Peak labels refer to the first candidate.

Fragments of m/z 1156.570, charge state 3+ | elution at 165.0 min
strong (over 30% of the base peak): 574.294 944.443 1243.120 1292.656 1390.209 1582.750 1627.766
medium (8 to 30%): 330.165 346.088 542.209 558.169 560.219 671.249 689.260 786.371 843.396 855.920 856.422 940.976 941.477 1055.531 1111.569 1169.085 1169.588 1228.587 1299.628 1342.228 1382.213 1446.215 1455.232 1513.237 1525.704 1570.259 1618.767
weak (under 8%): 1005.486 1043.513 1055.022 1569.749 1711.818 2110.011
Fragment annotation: 574.294: y5, 1582.750: y16, 944.443: y9, 843.396: y8, 671.249: b6-H2O, 1169.588: y23 2+ iso1, 1111.569: y22 2+, 941.477: y19 2+ iso1, 560.219: b5, 1525.704: y15, 1570.259: y30 2+ iso1, 1169.085: y23 2+, 689.260: b6, 786.371: y7, 940.976: y19 2+, 856.422: y17 2+ iso1, 1228.587: y12, 346.088: internal DDD, 1299.628: y13, 542.209: b5-H2O, 1446.215: y28-NH3 2+, 330.165: b3, 855.920: y17 2+, 1618.767: y31-NH3 2+, 1055.022: y21 2+, 1043.513: y10, 1569.749: y30 2+, 1005.486: y20 2+
Peptide call: TLDDDEPVVFDIVEGLKGPEAANVTGPDGENVR (0.99)
Calculated mass: 3466.6740 Da; Share of listed intensity explained: 58%; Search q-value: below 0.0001; From protein: CSD domain-containing protein (cey-4, G5EDV3); Species: Caenorhabditis elegans

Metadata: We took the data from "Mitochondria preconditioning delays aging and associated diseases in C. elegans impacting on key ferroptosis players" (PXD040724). The material is from Caenorhabditis elegans. About 4000 worms per sample lysed with a TissueLyser II, in-solution tryptic digestion, micro-SPE clean-up, LC-MS/MS on a Q Exactive. Sample conditions: material: whole worms; extract: tryptic digest of worm lysate. Enzyme used for proteolysis: trypsin. The measurements were made on Q Exactive.